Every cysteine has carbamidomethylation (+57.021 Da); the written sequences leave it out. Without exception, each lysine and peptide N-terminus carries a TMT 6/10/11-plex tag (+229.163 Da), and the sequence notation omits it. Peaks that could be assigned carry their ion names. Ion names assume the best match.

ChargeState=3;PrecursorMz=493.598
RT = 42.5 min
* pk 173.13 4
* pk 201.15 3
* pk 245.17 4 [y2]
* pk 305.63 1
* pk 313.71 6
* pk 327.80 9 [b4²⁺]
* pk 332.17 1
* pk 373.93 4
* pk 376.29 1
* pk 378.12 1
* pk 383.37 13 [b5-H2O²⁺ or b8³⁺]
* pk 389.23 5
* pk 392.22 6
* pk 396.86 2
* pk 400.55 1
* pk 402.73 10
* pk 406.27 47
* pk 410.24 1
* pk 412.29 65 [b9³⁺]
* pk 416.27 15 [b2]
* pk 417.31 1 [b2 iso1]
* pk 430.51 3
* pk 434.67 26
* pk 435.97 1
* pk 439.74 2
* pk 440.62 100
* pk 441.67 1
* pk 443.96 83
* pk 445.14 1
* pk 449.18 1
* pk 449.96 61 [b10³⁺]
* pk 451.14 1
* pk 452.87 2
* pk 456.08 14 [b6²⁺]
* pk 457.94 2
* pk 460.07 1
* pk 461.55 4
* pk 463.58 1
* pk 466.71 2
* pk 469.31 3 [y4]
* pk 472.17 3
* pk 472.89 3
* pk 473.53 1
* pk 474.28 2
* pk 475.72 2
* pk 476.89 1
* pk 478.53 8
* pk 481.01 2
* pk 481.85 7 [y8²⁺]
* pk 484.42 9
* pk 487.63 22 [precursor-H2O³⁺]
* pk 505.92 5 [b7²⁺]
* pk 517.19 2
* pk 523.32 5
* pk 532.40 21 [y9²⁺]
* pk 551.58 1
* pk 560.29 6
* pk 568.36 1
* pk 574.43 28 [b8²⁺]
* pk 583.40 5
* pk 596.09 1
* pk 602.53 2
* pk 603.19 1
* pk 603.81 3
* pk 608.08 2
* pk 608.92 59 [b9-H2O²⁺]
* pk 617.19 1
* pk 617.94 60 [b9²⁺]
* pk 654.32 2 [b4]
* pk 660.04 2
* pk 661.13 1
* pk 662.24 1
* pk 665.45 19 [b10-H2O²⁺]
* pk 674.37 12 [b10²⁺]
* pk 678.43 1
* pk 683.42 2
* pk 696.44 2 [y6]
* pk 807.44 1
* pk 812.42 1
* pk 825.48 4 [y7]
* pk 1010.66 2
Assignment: GETHEQVHSIL
Confidence: secure
Modifications: only the fixed ones; Formula: C61[13C]4H104N17[15N]O21; Theoretical neutral mass: 1477.7728 Da; Cleavages seen: 9 of 10; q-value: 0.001; Protein: Heparin cofactor 2 (SERPIND1, P05546); Location: 171-181; Organism: Homo sapiens; Measured neutral mass: 1477.772 Da

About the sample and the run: Sample: Homo sapiens. Conditions of this sample: material: bronchoalveolar lavage fluid supernatant; mixed groups: active TB pretreatment and end of treatment in one TMT set; extract: albumin and IgG depleted, C18 StageTip fractionated peptides; fraction: fraction 2. The digestion used trypsin. The fragmentation method was CID, and the measurements were made on Orbitrap Fusion Lumos. The fragment scans are low resolution (about ±0.5 m/z).